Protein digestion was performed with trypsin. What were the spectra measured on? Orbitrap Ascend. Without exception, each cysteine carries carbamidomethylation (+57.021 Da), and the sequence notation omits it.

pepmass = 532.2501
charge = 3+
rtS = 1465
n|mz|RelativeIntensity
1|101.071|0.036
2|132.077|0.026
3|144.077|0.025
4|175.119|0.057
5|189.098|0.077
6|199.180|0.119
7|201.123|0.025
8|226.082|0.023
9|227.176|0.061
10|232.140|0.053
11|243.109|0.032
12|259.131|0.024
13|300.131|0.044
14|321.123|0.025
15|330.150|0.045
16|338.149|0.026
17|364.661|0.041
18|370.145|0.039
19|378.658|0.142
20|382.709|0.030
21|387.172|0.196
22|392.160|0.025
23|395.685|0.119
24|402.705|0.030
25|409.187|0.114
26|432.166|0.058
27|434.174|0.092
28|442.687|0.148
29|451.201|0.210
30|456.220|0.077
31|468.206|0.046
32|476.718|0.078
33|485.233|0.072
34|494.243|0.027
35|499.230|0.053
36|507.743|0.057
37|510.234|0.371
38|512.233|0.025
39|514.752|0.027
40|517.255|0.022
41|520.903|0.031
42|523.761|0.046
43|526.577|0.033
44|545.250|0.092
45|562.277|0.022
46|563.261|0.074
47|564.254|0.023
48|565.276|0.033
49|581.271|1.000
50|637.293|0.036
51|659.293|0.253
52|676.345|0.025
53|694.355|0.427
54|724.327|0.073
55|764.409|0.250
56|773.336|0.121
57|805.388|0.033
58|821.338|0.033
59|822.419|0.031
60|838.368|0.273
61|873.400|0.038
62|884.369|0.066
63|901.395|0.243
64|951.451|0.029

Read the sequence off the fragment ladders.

For the precursor at m/z 532.2501 in charge state 3+, the neutral mass is 1593.728 Da.

y-ion series, C-terminus onward, starting at 19.018 (water plus a proton):
y1 175.119: +156.101 = R
y2 338.149: +163.030 = M(+31.99)
y3 409.187: +71.038 = A
y4 510.234: +101.047 = T
y5 581.271: +71.037 = A
y6 694.355: +113.084 = L/I
y7 822.419: +128.064 = Q
MH+ exceeds the last y ion by 772.32, corresponding to a gap of unknown composition

The b series goes from the N-terminus, and its starting value is a proton (1.007):
b? 432.166: +431.159 = a gap of unknown composition
b? 545.250: +113.084 = L/I
b? 659.293: +114.043 = N
b? 773.336: +114.043 = N
b? 901.395: +128.059 = Q

The steps fix [431.159 Da]LNNQLATAM[Dioxidation]R, where a mass stands for residues that they leave open. L is written for L/I.

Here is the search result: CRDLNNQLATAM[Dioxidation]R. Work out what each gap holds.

Gap 431.159 -> C[Carbamidomethyl]RD (431.159)
The whole peptide comes to 1593.735 Da, against 1593.728 measured.

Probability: 0.90
Fragment assignments:
- Q immonium, 101.071
- y1, 175.119
- internal NQ, 243.109
- y2-NH3, 321.123
- b5²⁺, 330.150
- y2, 338.149
- b6-NH3²⁺, 378.658
- b6²⁺, 387.172
- y3-NH3, 392.160
- y7-H2O²⁺, 402.705
- y3, 409.187
- b3, 432.166
- b7-NH3²⁺, 442.687
- b7²⁺, 451.201
- b8-NH3²⁺, 499.230
- b8²⁺, 507.743
- y4, 510.234
- a4, 517.255
- prec-NH3³⁺, 526.577
- b4, 545.250
- y5-H2O, 563.261
- y5, 581.271
- b5, 659.293
- y6-H2O, 676.345
- y6, 694.355
- b6, 773.336
- y7-NH3, 805.388
- y7, 822.419
- a7, 873.400
- b7-NH3, 884.369
- b7, 901.395